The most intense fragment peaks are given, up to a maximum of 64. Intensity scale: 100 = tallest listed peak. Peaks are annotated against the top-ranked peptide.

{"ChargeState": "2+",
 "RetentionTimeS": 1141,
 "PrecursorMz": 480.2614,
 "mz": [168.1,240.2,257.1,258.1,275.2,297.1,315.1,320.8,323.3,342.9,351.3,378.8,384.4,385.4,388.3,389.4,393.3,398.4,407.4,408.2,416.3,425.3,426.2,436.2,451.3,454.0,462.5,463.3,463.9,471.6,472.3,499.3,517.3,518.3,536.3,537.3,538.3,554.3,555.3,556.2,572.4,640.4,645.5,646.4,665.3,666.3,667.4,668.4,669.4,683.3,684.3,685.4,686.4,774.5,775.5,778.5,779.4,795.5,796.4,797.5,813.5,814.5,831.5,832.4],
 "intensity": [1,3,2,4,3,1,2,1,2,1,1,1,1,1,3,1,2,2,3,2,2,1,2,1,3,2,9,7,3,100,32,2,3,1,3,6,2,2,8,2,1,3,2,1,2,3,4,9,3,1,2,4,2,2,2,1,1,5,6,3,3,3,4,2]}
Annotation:
- y(2)-18, 257.1
- y(2)-17, 258.1
- y(2), 275.2
- y(3), 388.3
- y(3) iso1, 389.4
- y(7)^2, 416.3
- b(4)-17, 426.2
- p-18^2, 471.6
- y(4), 517.3
- y(4) iso1, 518.3
- b(5)-17, 555.3
- b(5)-17 iso1, 556.2
- y(5), 645.5
- y(5) iso1, 646.4
- b(6)-18, 667.4
- b(6)-17, 668.4
- b(6)-17 iso1, 669.4
- b(6), 685.4
- b(6) iso1, 686.4
- b(7)-18, 795.5
- b(7)-17, 796.4
- b(7)-17 iso1, 797.5
- y(7), 831.5
- y(7) iso1, 832.4
Best match: QGEKEIQK [99%]
Modifications: none
Chemical formula: C40H70N12O15
Calculated monoisotopic mass: 958.5084 Da
Mass error: -0.1 ppm
Cleavages seen: 5 of 7
Measured neutral mass: 958.508 Da

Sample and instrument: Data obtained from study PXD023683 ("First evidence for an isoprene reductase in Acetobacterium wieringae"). Sample conditions: organism: enrichment culture (Acetobacterium wieringae and Comamonas sp.); material: cells; medium: H2/bicarbonate minimal medium; treatment: isoprene; time: 10 days. Digestion enzyme: trypsin. Fragmentation was carried out by HCD, with Orbitrap Fusion Lumos as the instrument. Expect fragment mass errors of up to 0.5 m/z.